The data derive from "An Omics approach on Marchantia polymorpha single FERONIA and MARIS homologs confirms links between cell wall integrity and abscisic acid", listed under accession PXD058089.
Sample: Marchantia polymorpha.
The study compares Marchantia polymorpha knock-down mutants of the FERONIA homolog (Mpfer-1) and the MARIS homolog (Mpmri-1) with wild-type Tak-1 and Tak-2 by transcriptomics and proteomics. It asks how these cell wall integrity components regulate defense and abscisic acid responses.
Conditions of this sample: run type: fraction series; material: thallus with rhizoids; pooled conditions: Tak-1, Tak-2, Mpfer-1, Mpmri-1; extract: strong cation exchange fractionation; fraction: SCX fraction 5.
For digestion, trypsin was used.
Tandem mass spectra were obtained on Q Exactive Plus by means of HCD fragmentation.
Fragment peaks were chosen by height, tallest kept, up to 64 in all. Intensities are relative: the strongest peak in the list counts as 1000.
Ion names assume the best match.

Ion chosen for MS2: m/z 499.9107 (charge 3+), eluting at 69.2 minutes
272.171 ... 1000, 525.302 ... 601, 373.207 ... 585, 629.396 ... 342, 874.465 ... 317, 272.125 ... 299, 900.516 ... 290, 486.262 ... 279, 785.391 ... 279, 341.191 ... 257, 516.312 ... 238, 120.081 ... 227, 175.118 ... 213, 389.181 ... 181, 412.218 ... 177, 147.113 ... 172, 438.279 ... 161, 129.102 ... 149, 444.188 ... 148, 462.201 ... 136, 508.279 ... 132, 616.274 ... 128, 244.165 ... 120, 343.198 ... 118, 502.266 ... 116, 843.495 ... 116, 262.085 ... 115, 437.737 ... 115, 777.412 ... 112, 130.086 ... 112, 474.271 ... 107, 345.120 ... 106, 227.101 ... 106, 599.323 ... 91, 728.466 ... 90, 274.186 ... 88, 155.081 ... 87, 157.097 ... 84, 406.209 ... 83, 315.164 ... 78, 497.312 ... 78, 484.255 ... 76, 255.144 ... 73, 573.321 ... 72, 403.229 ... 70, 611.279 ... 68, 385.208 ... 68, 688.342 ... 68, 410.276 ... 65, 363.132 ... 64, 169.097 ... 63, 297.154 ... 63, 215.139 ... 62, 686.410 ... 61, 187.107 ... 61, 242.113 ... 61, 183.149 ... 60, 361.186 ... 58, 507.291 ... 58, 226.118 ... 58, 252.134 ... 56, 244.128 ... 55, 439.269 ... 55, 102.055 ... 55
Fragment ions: 175.118: y1+ +R; 272.171: y2+ +P; 484.255: y4+ +PD; 688.342: y6+ +GF; 785.391: y7+ +P; 262.085: b2+ +M[Oxidation]N; 363.132: b3+ +T; 462.201: b4+ +V; 616.274: b6+ +PG; 255.144: y2-NH3+; 345.120: b3-H2O+; 444.188: b4-H2O+; 252.134: int PGP; 406.209: int PGPPG; 611.279: int PPGFPD; 120.081: immonium F
Putative IDs: {"M[Oxidation]NTVPGPPGFPDPR": "99%"}
PTMs: oxidation on M1
Elemental formula: C66H100N18O20S
Precursor error: +1.4 ppm
Bonds covered: 9 of 13
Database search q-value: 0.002
Observed mass: 1496.710 Da
Residues whose order the peaks leave open: M1-N2, P5-G6, G9-F10, P11-D12
Another precursor seems to contribute: DKAPLPPGSFIPEK [z=3] - 147.113: y1+; 244.128: b2+; 315.164: b3+; 373.207: y3+; 412.218: b4+; 525.302: b5+; 777.412: y7+; 874.465: y8+